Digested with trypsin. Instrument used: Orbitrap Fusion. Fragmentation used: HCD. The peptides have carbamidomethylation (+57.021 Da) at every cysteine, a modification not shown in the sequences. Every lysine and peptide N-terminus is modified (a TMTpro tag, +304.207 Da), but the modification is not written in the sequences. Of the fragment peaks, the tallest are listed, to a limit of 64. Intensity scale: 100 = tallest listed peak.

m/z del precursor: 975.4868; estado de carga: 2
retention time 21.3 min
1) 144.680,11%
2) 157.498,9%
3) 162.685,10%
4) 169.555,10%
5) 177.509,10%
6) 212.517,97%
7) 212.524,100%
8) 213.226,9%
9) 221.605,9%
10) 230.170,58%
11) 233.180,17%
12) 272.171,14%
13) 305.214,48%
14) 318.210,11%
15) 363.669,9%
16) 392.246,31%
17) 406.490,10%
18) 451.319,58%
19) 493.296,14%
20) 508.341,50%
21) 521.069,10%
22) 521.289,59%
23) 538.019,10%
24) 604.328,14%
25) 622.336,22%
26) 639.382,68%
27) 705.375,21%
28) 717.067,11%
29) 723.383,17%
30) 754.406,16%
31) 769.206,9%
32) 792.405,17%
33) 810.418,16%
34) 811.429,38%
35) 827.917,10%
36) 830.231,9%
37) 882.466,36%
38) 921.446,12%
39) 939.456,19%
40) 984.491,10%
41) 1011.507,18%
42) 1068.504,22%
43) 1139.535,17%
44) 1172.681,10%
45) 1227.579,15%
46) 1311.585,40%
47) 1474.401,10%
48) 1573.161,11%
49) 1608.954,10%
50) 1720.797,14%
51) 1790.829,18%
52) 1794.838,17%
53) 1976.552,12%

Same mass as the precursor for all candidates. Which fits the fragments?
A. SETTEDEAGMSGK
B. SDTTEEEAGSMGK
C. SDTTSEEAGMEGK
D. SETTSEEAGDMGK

D, peptide SETTSEEAGDMGK.

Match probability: 0.99
Annotation: 305.214 cleaved tag; 392.246 b1; 451.319 y1; 493.296 a2; 508.341 y2; 521.289 b2; 604.328 b3-18; 622.336 b3; 639.382 y3; 705.375 b4-18; 723.383 b4; 754.406 y4; 792.405 b5-18; 810.418 b5; 811.429 y5; 882.466 y6; 921.446 b6-18; 939.456 b6; 1011.507 y7; 1068.504 b7; 1139.535 b8; 1227.579 y9; 1311.585 b10